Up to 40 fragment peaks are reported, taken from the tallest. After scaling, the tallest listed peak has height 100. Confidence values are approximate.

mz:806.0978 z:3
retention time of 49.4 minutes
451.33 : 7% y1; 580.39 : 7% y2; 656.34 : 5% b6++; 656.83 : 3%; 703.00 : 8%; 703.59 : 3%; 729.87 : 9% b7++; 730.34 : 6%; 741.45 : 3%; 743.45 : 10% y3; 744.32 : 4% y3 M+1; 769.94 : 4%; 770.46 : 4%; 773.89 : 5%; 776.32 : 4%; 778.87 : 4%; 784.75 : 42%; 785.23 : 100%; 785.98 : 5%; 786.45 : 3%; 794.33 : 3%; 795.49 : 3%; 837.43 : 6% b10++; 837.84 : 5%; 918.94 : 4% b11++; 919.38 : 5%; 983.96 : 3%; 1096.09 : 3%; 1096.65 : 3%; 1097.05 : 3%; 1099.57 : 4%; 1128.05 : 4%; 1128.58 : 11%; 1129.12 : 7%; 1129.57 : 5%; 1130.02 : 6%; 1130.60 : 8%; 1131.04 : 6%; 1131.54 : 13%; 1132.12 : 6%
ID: [TMTpro]-K[TMTpro]GVC[Carbamidomethyl]EEM[Oxidation]SGAYEK[TMTpro]
Est. probability: 0.90
Alternative assignments: -
PTMs: a TMTpro tag on the N-terminus, a TMTpro tag on K1, carbamidomethylation on C4, oxidation on M7 and a TMTpro tag on K13
Formula: C85[13C]21H173N19[15N]6O33S2
Calculated monoisotopic mass: 2415.2596 Da
Precursor mass error: +5.0 ppm
Backbone bonds with an ion: 5 of 12
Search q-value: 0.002
Measured neutral mass: 2415.272 Da

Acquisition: Species: Macaca mulatta. Proteins were digested with trypsin. Analysis was carried out on Orbitrap Fusion. MS2 resolution: low (0.5 m/z tolerance).